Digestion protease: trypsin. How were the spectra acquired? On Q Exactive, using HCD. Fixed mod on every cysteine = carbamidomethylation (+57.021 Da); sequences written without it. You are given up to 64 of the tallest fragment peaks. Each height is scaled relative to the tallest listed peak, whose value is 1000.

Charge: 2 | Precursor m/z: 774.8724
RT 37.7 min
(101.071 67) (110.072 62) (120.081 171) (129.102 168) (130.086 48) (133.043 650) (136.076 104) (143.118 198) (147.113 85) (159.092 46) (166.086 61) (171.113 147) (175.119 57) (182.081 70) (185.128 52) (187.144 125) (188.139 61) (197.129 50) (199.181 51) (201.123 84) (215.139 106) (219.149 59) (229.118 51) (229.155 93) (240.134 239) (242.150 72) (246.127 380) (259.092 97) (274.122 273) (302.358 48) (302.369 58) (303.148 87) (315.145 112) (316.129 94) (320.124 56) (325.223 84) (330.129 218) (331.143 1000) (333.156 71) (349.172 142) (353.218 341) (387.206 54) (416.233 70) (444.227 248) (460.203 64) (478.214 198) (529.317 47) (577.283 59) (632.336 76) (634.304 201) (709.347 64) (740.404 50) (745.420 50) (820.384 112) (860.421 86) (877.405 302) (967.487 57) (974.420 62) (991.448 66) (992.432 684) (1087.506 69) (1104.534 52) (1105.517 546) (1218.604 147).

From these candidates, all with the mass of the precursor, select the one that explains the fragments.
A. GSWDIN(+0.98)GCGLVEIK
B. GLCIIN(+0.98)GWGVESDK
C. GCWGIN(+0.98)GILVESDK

Pick B, GLCIIN(+0.98)GWGVESDK. Ion types: b and y; matched: 3 for A, 13 for B and 4 for C.

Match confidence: very high
Peak identities: y1-H2O at 129.102; y1-NH3 at 130.086; imm C(cam) at 133.043; a2 at 143.118; y1 at 147.113; imm W at 159.092; b2 at 171.113; int(IN(+0.98)-CO) at 201.123; int(IN(+0.98)) at 229.118; int(LC-CO) at 246.127; int(LC) at 274.122; a3 at 303.148; b3 at 331.143; y3 at 349.172; int(LCI) at 387.206; a4 at 416.233; b4 at 444.227; y4-H2O at 460.203; y4 at 478.214; y5 at 577.283; y6 at 634.304; y7 at 820.384; y8 at 877.405; y9-H2O at 974.420; y9 at 992.432; y10-H2O at 1087.506; y10 at 1105.517; y11 at 1218.604